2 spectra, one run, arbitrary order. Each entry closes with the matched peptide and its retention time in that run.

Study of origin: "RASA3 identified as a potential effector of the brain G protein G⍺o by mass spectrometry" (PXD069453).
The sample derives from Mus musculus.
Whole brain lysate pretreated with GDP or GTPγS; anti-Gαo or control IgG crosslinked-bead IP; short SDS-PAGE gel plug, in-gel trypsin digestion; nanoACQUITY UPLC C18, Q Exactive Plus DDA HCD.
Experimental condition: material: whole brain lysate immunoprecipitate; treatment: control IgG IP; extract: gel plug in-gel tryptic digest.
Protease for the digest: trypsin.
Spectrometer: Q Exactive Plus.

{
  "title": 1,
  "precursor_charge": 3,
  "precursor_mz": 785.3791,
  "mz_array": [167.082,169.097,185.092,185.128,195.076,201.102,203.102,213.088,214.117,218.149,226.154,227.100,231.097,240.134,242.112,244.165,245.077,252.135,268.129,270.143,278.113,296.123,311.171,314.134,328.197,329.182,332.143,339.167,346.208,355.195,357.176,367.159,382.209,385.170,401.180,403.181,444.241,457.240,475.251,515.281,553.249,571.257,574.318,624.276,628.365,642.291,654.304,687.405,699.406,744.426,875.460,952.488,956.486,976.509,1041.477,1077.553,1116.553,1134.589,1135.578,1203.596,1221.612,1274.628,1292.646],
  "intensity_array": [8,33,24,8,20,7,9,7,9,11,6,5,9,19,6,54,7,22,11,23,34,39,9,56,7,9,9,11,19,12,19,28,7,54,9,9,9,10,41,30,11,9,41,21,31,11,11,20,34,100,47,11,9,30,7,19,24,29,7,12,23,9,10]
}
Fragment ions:
218.149: y2 +AK
346.208: y3 +Q
475.251: y4 +E
574.318: y5 +V
687.405: y6 +L
744.426: y7 +G
875.460: y8 +M
976.509: y9 +T
1077.553: y10 +T
1134.589: y11 +G
1221.612: y12 +S
1292.646: y13 +A
231.097: b2 +Q[+0.9840]T
332.143: b3 +T
403.181: b4 +A
328.197: y3-H2O
329.182: y3-NH3
457.240: y4-H2O
1203.596: y12-H2O
1274.628: y13-H2O
213.088: b2-H2O
314.134: b3-H2O
385.170: b4-H2O
654.304: b7-H2O
203.102: a2
169.097: internal AP
240.134: internal APA
252.135: internal TAP-H2O
270.143: internal TAP
339.167: internal VEQ-H2O
357.176: internal VEQ
First choice: Q[+0.9840]TTAPATMSTAASGTTMGLVEQAK
Confidence in the match: very strong
Other candidates: n/a
tR = 105.5 min

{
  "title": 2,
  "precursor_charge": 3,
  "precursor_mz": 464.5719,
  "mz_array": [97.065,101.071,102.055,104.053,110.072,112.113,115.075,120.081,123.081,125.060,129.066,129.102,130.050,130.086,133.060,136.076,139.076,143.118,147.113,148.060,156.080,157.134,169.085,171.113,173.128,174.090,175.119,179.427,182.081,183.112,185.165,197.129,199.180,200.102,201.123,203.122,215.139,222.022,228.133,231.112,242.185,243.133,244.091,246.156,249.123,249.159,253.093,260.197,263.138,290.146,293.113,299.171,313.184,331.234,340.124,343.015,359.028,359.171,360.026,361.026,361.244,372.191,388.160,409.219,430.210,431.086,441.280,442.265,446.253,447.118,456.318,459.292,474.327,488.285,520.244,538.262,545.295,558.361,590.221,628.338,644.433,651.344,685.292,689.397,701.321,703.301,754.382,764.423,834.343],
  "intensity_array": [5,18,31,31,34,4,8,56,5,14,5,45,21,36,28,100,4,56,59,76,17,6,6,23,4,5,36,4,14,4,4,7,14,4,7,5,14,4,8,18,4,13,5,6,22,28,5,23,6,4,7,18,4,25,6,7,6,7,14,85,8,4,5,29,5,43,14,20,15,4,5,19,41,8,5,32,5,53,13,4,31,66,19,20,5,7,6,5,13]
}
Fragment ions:
147.113: y1 +K
260.197: y2 +I
331.234: y3 +A
459.292: y4 +Q
558.361: y5 +V
689.397: y6 +M
388.160: b3 +YSH
590.221: b5 +N[+0.9840]S
703.301: b6 +L
834.343: b7 +M
129.102: y1-H2O
130.086: y1-NH3
242.185: y2-H2O
441.280: y4-H2O
442.265: y4-NH3
685.292: b6-H2O
299.171: internal VQA
313.184: internal QAI
340.124: internal SHN[+0.9840]
359.171: internal MVQ
430.210: internal MVQA
101.071: immonium Q
104.053: immonium M
110.072: immonium H
136.076: immonium Y
First choice: YSHN[+0.9840]SLMVQAIK
Confidence in the match: strong
Other candidates: n/a
tR = 78.2 min